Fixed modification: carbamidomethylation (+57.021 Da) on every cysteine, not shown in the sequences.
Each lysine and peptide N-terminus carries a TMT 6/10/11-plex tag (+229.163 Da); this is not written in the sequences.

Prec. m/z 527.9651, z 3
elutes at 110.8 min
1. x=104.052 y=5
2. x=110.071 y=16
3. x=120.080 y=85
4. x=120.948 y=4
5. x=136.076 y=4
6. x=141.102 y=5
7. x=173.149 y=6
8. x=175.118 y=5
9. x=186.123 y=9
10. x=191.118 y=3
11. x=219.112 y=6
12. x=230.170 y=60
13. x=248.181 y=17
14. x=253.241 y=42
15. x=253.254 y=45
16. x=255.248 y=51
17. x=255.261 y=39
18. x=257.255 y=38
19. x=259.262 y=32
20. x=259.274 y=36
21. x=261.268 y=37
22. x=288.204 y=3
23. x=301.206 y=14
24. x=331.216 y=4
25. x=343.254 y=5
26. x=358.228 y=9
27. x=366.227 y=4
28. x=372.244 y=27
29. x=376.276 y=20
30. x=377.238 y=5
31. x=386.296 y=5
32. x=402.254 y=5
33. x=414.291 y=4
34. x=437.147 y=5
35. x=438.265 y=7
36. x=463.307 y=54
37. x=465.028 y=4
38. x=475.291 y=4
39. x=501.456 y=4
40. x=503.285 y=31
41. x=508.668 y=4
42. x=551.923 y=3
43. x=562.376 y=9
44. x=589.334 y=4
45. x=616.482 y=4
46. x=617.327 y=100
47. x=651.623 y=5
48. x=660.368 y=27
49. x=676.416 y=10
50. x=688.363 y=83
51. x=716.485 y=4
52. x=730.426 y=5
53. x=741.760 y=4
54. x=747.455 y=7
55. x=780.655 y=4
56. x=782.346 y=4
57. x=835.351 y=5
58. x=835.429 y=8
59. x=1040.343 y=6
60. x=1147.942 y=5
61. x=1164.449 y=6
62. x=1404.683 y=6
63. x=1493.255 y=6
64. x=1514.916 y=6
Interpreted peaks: y1 376.276; y2 463.307; y3 562.376; y4 676.416; y5 747.455; b1 301.206; b2 372.244; b3 503.285; b4 617.327; b5 688.363; b6 835.429; y5-NH3 730.426; a3 475.291; a4 589.334; a5 660.368; int AF-CO 191.118; int AF 219.112; immonium M 104.052; immonium F 120.080; intact tag 230.170
Leading candidate: AAMNAFANVSK
How sure: 0.99
PTMs: only the fixed ones
Calculated monoisotopic mass: 1580.8750 Da
Bond coverage: 10 of 10
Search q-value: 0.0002

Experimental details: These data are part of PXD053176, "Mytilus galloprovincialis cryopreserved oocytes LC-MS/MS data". The specimen is from Mytilus galloprovincialis. Recorded for this sample: material: oocytes; multiplexed conditions: seawater control, DMSO 1.5 M, ethylene glycol 1.5 M, each cryoprotectant with flash freezing or monitored slow freezing; fraction: 7. The digest was prepared with trypsin. Analysis was carried out on LTQ Orbitrap Elite.